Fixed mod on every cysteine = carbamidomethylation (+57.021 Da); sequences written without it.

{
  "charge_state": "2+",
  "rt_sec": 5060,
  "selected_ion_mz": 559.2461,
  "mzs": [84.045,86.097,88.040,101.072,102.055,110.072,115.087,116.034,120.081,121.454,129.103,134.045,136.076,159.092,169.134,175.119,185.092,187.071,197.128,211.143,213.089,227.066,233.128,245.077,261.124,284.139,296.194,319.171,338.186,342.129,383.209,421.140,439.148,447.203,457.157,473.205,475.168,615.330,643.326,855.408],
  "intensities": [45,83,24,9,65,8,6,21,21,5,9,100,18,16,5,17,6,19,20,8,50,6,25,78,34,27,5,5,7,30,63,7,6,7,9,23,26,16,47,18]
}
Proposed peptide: WPVPYPDED
Assignment confidence: secure, 98%
Competing matches: none
PTMs: none; Chemical formula: C53H68N10O17; Theoretical neutral mass: 1116.4764 Da; Matched intensity: 77%; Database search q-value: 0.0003; Precursor neutral mass: 1116.478 Da
Fragment matches:
  84.045 imm(E-H2O)
  88.040 imm(D)
  102.055 imm(E)
  116.034 y1-H2O
  134.045 y1
  136.076 imm(Y)
  159.092 imm(W)
  169.134 internal PV-CO
  185.092 internal PD-CO
  197.128 internal PV
  213.089 internal PD
  233.128 internal PY-CO
  245.077 y2-H2O
  261.124 internal PY
  284.139 b2
  342.129 internal PDE
  383.209 b3
  457.157 y4-H2O
  473.205 internal PYPD
  475.168 y4
  615.330 a5
  643.326 b5
  855.408 b7

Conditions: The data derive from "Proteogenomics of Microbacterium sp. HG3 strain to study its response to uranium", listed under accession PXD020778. The sample comes from Microbacterium sp. The sample: strain: HG3. The digest was prepared with trypsin. Instrument of acquisition: Q Exactive HF.